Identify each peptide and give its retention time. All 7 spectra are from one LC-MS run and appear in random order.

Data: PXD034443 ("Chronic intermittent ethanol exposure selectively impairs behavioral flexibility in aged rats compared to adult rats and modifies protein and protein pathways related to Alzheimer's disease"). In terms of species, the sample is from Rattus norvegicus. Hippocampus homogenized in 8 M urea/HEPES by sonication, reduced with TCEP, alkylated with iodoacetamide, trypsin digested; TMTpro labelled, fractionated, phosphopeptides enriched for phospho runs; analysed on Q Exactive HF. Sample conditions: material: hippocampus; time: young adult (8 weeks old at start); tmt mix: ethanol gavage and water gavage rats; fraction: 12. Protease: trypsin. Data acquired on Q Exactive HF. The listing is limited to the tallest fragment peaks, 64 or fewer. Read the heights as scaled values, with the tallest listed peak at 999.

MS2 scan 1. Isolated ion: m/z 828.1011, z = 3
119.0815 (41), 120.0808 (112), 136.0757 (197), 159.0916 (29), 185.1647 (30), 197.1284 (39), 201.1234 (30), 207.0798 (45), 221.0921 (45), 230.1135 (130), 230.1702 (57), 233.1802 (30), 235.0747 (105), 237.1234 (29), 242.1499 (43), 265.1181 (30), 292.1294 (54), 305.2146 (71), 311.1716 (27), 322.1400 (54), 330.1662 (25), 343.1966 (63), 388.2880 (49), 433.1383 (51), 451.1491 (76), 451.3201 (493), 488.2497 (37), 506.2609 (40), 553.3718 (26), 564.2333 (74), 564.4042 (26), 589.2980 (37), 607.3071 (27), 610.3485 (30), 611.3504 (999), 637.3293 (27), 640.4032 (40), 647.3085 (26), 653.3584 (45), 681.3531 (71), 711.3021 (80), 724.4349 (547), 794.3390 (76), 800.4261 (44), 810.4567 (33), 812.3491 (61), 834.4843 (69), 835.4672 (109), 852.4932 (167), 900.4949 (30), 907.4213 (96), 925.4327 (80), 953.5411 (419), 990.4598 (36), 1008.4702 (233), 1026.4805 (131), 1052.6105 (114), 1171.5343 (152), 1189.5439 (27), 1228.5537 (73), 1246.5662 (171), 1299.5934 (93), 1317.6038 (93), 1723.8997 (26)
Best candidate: M[+15.9949]SSELFTLTYGALVTQLC[+57.0215]K[+304.2071]
Estimated probability: 0.99
Peaks accounted for: 120.0808 imm. F; 136.0757 imm. Y; 201.1234 int VT; 207.0798 a2; 221.0921 int YG; 230.1135 int TQ; 235.0747 b2; 237.1234 int TY-CO; 242.1499 int QL; 265.1181 int TY; 292.1294 int YGA; 305.2146 cleaved tag; 322.1400 int TYG; 330.1662 int SEL; 343.1966 int TQL; 433.1383 b4-H2O; 451.1491 b4; 451.3201 y1; 564.2333 b5; 611.3504 y2; 711.3021 b6; 724.4349 y3; 794.3390 b7-H2O; 812.3491 b7; 834.4843 y4-H2O; 835.4672 y4-NH3; 852.4932 y4; 907.4213 b8-H2O; 925.4327 b8; 953.5411 y5; 1008.4702 b9-H2O; 1026.4805 b9; 1052.6105 y6; 1171.5343 b10-H2O; 1189.5439 b10; 1228.5537 b11-H2O; 1246.5662 b11; 1299.5934 b12-H2O; 1317.6038 b12
RT (min): 100.1

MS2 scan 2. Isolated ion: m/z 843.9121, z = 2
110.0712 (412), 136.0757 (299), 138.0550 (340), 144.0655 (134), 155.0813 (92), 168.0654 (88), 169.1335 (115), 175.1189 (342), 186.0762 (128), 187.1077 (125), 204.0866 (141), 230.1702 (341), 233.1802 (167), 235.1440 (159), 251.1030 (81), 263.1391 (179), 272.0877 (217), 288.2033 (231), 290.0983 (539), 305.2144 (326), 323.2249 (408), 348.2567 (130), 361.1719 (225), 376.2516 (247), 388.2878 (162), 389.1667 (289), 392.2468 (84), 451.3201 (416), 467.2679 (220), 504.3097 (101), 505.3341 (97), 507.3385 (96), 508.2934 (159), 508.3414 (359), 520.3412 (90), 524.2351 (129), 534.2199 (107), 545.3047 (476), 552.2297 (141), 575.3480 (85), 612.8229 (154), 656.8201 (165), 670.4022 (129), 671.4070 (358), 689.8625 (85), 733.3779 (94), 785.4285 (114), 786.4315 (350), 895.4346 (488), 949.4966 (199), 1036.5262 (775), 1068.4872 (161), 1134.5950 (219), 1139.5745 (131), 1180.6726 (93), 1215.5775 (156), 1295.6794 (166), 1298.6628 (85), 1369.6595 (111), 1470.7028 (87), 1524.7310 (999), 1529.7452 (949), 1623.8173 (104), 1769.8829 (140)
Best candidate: SSDVYVSYDYGK[+304.2071]
Estimated probability: 0.99
Peaks accounted for: 136.0757 imm. Y; 272.0877 b3-H2O; 290.0983 b3; 305.2144 cleaved tag; 361.1719 a4; 389.1667 b4; 451.3201 y1; 508.3414 y2; 524.2351 a5; 534.2199 b5-H2O; 552.2297 b5; 671.4070 y3; 786.4315 y4; 949.4966 y5; 1036.5262 y6; 1298.6628 y8
RT (min): 56.0

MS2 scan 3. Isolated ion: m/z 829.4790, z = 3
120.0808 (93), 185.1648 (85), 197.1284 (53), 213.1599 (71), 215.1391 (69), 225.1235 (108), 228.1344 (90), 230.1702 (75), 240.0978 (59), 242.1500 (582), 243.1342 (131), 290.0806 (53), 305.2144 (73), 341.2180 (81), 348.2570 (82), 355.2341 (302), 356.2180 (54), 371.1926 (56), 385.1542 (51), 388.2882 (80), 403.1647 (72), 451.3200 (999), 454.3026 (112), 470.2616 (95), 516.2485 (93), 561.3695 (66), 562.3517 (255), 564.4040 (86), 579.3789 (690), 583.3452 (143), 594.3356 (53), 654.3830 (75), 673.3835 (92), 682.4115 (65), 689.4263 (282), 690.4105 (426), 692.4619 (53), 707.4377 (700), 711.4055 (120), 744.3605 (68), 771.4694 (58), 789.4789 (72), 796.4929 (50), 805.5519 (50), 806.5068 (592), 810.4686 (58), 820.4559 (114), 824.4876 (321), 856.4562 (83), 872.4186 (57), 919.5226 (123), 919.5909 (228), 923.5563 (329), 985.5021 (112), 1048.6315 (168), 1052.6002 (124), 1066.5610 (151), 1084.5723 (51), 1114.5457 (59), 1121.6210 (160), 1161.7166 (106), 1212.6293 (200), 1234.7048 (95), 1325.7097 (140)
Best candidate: LQLVEAGLVEC[+57.0215]LLEIVQQK[+304.2071]
Estimated probability: 0.99
Peaks accounted for: 185.1648 int LV-CO; 213.1599 int LV; 215.1391 int LE-CO; 225.1235 b2-NH3; 228.1344 int VQ; 242.1500 b2; 243.1342 int LE; 290.0806 int EC[+57.0215]; 305.2144 cleaved tag; 341.2180 int QLV; 355.2341 b3; 356.2180 int LLE; 371.1926 int EAGL; 385.1542 int EC[+57.0215]L-H2O; 403.1647 int EC[+57.0215]L; 451.3200 y1; 454.3026 b4; 470.2616 int QLVE; 516.2485 int EC[+57.0215]LL; 561.3695 y2-H2O; 562.3517 y2-NH3; 579.3789 y2; 583.3452 b5; 654.3830 b6; 689.4263 y3-H2O; 690.4105 y3-NH3; 707.4377 y3; 711.4055 b7; 789.4789 y4-NH3; 796.4929 a8; 806.5068 y4; 824.4876 b8; 919.5909 y5; 923.5563 b9; 1048.6315 y6; 1052.6002 b10; 1161.7166 y7; 1212.6293 b11; 1325.7097 b12
RT (min): 107.2

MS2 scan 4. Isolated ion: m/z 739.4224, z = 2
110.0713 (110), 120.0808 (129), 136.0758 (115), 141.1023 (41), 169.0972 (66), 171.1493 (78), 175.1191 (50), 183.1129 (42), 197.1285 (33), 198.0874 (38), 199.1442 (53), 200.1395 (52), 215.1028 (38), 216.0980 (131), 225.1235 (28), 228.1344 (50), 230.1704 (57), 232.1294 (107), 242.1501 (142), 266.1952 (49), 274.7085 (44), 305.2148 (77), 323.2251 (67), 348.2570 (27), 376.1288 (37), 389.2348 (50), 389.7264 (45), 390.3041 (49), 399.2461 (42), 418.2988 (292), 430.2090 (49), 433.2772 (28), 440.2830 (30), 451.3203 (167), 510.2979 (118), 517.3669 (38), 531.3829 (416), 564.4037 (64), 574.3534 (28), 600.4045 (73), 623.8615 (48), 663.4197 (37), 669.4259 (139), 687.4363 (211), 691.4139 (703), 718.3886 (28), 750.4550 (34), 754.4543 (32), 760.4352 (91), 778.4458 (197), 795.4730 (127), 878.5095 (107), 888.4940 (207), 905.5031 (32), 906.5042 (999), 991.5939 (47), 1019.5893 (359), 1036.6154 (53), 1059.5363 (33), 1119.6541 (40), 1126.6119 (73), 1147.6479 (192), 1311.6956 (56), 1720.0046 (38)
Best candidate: [+304.2071]-LLC[+57.0215]SQLQVVN
Estimated probability: 0.99
Peaks accounted for: 171.1493 int VV-CO; 198.0874 int SQ-H2O; 199.1442 int VV; 200.1395 int QV-CO; 215.1028 y2-NH3; 216.0980 int SQ; 228.1344 int QV; 232.1294 y2; 242.1501 int QL; 305.2148 cleaved tag; 376.1288 int C[+57.0215]SQ; 390.3041 a1; 418.2988 b1; 531.3829 b2; 663.4197 a3; 691.4139 b3; 750.4550 a4; 760.4352 b4-H2O; 778.4458 b4; 878.5095 a5; 888.4940 b5-H2O; 906.5042 b5; 991.5939 a6; 1019.5893 b6; 1119.6541 a7; 1147.6479 b7
RT (min): 88.7

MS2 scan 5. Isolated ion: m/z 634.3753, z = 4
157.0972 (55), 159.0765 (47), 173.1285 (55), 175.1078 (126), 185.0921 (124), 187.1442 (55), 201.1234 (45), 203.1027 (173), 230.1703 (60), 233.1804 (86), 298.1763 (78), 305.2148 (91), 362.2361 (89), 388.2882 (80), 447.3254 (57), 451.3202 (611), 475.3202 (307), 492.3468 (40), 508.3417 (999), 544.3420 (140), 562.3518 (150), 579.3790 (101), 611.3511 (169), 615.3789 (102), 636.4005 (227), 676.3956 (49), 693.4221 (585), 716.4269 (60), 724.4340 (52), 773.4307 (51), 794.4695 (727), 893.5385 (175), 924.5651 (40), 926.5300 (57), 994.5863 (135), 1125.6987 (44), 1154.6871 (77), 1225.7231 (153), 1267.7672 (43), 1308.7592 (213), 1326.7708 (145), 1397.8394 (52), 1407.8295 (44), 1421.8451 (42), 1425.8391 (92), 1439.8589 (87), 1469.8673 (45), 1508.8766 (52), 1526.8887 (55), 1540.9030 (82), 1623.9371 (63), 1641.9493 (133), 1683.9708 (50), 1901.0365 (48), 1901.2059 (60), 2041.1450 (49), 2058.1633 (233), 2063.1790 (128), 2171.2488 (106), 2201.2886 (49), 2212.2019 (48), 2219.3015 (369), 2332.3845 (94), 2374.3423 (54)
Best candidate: [+304.2071]-TTICGK[+304.2071]GLSATVTGGQK[+304.2071]
Estimated probability: 0.99
Peaks accounted for: 305.2148 cleaved tag; 451.3202 y1; 562.3518 y2-NH3; 579.3790 y2; 636.4005 y3; 676.3956 y4-NH3; 693.4221 y4; 794.4695 y5; 893.5385 y6; 994.5863 y7; 1469.8673 b9; 1540.9030 b10; 1623.9371 b11-H2O; 1641.9493 b11
RT (min): 48.4

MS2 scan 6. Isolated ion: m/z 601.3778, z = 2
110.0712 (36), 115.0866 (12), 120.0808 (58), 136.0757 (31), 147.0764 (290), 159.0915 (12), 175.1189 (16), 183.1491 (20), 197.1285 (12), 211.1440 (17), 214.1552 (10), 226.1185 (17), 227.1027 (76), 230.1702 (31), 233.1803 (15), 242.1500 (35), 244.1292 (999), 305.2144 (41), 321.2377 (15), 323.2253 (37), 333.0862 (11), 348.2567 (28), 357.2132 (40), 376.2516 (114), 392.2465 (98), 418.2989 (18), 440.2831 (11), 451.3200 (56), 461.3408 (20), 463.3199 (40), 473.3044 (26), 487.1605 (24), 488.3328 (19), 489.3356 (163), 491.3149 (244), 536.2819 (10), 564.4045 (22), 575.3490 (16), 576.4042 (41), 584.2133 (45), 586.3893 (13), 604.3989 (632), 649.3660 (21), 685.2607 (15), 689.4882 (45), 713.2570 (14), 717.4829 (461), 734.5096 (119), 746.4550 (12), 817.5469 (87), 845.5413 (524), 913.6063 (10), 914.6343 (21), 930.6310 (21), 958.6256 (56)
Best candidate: [+304.2071]-SVLLQLPQ
Estimated probability: 0.99
Peaks accounted for: 147.0764 y1; 183.1491 int LP-CO; 211.1440 int LP; 214.1552 int LQ-CO; 226.1185 y2-H2O; 227.1027 y2-NH3; 242.1500 int LQ; 244.1292 y2; 305.2144 cleaved tag; 357.2132 y3; 392.2465 b1; 463.3199 a2; 473.3044 b2-H2O; 491.3149 b2; 576.4042 a3; 586.3893 b3-H2O; 604.3989 b3; 689.4882 a4; 717.4829 b4; 817.5469 a5; 845.5413 b5; 930.6310 a6; 958.6256 b6
RT (min): 93.3

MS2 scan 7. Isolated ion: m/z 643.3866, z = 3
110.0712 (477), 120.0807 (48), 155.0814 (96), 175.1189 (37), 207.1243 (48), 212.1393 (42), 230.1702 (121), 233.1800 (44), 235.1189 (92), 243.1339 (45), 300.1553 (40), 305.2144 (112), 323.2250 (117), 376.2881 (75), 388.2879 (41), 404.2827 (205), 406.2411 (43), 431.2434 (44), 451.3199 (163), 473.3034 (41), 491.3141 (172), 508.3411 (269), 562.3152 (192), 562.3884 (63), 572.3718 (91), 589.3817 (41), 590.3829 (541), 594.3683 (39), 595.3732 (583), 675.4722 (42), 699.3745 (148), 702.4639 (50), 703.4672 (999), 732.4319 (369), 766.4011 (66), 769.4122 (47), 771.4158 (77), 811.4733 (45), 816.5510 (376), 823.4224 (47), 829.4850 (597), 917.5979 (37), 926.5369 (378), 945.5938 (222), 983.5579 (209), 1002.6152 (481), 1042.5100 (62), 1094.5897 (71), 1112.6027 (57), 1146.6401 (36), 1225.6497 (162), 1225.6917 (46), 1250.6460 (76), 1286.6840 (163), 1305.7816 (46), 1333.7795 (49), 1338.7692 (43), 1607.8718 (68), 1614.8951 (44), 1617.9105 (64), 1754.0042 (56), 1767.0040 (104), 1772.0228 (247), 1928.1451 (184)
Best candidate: [+304.2071]-VSVLLEGPPHSGK[+304.2071]
Estimated probability: 0.99
Peaks accounted for: 110.0712 imm. H; 155.0814 int GP; 207.1243 int PH-CO; 235.1189 int PH; 243.1339 int LE; 300.1553 int LEG; 305.2144 cleaved tag; 376.2881 a1; 404.2827 b1; 406.2411 y5-H2O^2; 451.3199 y1; 473.3034 b2-H2O; 491.3141 b2; 508.3411 y2; 562.3884 a3; 572.3718 b3-H2O; 590.3829 b3; 595.3732 y3; 675.4722 a4; 703.4672 b4; 732.4319 y4; 811.4733 y5-H2O; 816.5510 b5; 829.4850 y5; 917.5979 a6; 926.5369 y6; 945.5938 b6; 983.5579 y7; 1002.6152 b7; 1094.5897 y8-H2O; 1112.6027 y8; 1225.6917 y9; 1305.7816 a10; 1333.7795 b10; 1338.7692 y10; 1928.1451 precursor
RT (min): 65.3